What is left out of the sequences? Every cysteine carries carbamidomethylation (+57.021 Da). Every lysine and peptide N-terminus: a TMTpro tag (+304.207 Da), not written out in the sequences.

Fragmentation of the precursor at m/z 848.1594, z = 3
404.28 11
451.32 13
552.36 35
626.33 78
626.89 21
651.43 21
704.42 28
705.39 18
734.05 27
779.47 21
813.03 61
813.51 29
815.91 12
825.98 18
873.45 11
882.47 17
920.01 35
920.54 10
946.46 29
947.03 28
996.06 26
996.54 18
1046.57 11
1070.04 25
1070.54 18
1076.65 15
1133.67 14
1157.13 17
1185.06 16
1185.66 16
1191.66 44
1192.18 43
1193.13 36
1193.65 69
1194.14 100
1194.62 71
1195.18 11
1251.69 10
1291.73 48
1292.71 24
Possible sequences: {"VGQDKDGTGPSLQVTK": "99%"}
Modified residues: only the fixed ones | Molecular formula: C92[13C]21H191N23[15N]6O35 | Explained intensity: 45% | Backbone bonds with an ion: 10 of 15 | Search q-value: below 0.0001 | Protein's organism: Streptomyces formicae | Measured neutral mass: 2541.456 Da | Order not shown by the fragments: G2-D4, K5-D6, G7-T8, P10-S11
Peak annotations: 451.32 [y_1] | 552.36 [y_2] | 651.43 [y_3] | 779.47 [y_4] | 1076.65 [y_7] | 1133.67 [y_8] | 1291.73 [y_10] | 920.01 [y_12++] | 1070.04 [y_15++] | 404.28 [b_1] | 704.42 [b_4] | 1251.69 [b_6] | 626.33 [b_6++] | 734.05 [b_9++] | 825.98 [b_11++] | 882.47 [b_12++] | 946.46 [b_13++] | 996.06 [b_14++] | 1046.57 [b_15++] | 873.45 [b_12-H2O++] | 1292.71 [y_10 13C]

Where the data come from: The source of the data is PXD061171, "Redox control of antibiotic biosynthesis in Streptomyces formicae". Sample origin: Streptomyces formicae. The sample: material: whole-cell biomass; medium: SFM agar; time: 5 days growth. The digesting enzyme was trypsin. Instrument and fragmentation method: Orbitrap Eclipse, CID. MS2 resolution: low (0.5 m/z tolerance).